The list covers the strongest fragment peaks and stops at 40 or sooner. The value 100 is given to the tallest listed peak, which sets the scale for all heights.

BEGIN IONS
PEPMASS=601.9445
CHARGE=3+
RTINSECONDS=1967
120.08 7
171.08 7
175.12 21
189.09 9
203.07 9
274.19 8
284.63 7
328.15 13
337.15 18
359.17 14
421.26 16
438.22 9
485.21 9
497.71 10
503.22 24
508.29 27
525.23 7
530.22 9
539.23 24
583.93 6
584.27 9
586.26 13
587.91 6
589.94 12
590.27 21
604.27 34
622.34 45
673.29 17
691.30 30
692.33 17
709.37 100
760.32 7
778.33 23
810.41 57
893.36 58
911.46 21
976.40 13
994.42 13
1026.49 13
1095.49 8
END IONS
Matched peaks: y6 = 709.37; b9 = 893.36; y7 = 810.41; y5 = 622.34; b6 = 604.27; b7 = 691.30; y4 = 508.29; b5 = 503.22; b11-H2O++ = 539.23; b8 = 778.33; y8 = 911.46; y1 = 175.12; b7-H2O++ = 337.15; b7-H2O = 673.29; y3 = 421.26; b3 = 359.17; b6-H2O = 586.26; b10-H2O = 976.40; y9 = 1026.49; b10 = 994.42; b10++ = 497.71; b5-H2O = 485.21; internal-SD = 203.07; internal-ST = 189.09; y2 = 274.19; b8-H2O = 760.32; internal-ST-H2O = 171.08; imm F = 120.08
Assignment: RSDGSTSSDTTSNSFVR, very high
Modified residues: none | Theoretical neutral mass: 1802.8031 Da | Bonds covered: 13 of 16 | Organism: Homo sapiens | Residues the ladder does not order: R1-D3, G4-S5

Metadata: The sample is from Homo sapiens. Enzymatic digestion was performed using trypsin. Fragmentation was carried out by HCD.